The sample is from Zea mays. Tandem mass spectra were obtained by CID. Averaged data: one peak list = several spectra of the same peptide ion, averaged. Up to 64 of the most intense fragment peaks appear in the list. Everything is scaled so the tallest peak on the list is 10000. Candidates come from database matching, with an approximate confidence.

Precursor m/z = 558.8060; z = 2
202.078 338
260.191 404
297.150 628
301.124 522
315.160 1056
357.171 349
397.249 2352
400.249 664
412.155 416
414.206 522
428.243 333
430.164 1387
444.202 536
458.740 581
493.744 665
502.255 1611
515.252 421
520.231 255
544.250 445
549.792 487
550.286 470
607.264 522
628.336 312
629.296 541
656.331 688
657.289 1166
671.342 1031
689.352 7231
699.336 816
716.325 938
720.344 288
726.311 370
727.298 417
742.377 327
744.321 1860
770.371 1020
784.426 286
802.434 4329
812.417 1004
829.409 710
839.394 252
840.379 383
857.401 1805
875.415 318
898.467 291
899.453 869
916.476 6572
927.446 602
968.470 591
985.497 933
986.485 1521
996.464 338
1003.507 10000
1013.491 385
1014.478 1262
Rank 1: ISNIEYHLK
Confidence: 99%
Monoisotopic mass: 1115.5975 Da
Intensity explained: 78%
Residues whose order the peaks leave open: E5-Y6, L8-K9
Matched peaks:
  202.078 int SN
  260.191 y2
  297.150 b3-H2O
  301.124 int YH
  315.160 b3
  357.171 int NIE
  397.249 y3
  400.249 a4
  412.155 int EYH-H2O
  414.206 int YHL
  428.243 b4
  430.164 int EYH
  444.202 int SNIE
  458.740 y7++
  493.744 y8-NH3++
  502.255 y8++
  520.231 int NIEY
  549.792 prec-H2O++
  550.286 prec-NH3++
  671.342 y5-H2O
  689.352 y5
  720.344 b6
  784.426 y6-H2O
  802.434 y6
  829.409 a7
  839.394 b7-H2O
  840.379 b7-NH3
  857.401 b7
  898.467 y7-H2O
  899.453 y7-NH3
  916.476 y7
  985.497 y8-H2O
  986.485 y8-NH3
  1003.507 y8